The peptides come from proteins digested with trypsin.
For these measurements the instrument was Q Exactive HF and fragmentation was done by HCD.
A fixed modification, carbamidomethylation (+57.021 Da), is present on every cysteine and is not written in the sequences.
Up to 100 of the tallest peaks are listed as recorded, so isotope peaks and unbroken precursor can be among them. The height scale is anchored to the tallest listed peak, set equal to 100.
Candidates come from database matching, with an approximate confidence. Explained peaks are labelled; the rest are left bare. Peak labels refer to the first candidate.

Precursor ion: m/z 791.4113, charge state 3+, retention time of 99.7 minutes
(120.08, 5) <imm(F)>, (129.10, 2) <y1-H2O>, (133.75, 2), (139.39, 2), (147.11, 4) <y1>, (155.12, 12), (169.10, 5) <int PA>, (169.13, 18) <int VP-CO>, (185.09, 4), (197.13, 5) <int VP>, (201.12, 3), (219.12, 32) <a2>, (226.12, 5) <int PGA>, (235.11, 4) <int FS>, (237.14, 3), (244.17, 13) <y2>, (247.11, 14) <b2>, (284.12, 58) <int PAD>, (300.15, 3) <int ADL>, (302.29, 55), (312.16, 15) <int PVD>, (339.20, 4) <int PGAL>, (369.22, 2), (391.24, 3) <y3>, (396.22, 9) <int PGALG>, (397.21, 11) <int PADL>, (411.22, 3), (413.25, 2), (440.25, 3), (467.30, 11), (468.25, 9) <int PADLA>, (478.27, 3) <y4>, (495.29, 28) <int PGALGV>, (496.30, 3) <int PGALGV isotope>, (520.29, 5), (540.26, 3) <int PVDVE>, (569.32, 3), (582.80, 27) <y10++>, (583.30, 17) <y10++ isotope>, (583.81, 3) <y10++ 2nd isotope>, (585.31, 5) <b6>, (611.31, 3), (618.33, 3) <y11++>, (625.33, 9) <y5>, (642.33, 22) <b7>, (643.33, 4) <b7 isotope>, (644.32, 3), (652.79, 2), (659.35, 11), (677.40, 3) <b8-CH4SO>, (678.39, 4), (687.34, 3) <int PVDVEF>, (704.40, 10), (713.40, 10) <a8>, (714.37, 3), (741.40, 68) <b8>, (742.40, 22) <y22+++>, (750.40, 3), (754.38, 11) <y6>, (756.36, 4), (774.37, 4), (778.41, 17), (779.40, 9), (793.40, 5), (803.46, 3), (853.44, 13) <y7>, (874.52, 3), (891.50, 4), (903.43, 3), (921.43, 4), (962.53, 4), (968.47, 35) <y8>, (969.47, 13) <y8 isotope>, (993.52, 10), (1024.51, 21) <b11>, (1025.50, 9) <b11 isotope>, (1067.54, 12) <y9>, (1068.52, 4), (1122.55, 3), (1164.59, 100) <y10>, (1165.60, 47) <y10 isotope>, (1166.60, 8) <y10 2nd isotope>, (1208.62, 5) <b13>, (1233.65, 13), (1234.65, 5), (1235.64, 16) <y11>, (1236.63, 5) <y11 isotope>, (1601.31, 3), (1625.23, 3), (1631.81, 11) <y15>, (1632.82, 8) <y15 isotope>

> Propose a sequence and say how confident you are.
M[Oxidation]VPGALGVPADLAPVDVEFSFPK
Confidence: 99%
Runners-up: none in contention